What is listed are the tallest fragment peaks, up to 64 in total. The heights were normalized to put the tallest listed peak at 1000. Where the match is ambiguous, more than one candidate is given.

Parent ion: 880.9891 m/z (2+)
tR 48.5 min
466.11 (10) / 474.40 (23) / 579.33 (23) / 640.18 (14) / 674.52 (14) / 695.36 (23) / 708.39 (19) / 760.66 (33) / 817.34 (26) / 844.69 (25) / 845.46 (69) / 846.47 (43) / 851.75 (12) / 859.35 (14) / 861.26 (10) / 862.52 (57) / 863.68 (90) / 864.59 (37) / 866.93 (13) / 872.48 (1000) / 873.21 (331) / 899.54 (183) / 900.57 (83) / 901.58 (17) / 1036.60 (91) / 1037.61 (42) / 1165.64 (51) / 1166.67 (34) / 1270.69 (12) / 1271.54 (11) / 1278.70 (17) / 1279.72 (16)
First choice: QLLQIEHPGAAEVISR - 99%
Formula: C77H129N23O24
Calculated mass: 1759.9581 Da
Error: +3.2 ppm
Intensity explained: 33%
Backbone bonds with an ion: 5 of 15
Fragment annotation: 474.40 [y4], 579.33 [b5-NH3], 708.39 [b6-NH3], 760.66 [y14²⁺], 844.69 [b7-H2O], 845.46 [b7-NH3], 846.47 [b7-NH3 13C], 862.52 [b7], 899.54 [y9], 900.57 [y9 13C], 1036.60 [y10], 1037.61 [y10 13C], 1165.64 [y11], 1166.67 [y11 13C], 1270.69 [b12-NH3], 1271.54 [b12-NH3 13C]

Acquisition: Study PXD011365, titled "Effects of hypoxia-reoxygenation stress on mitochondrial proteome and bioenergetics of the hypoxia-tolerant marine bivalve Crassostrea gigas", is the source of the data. This sample is of Magallana gigas origin. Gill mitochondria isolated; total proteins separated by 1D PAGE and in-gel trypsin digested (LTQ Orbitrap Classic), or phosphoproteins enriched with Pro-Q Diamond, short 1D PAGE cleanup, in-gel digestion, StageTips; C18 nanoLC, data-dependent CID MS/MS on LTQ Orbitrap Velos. The sample: material: gill mitochondria. Cleavage enzyme: trypsin. Spectra were acquired by CID fragmentation. Expect fragment mass errors of up to 0.5 m/z.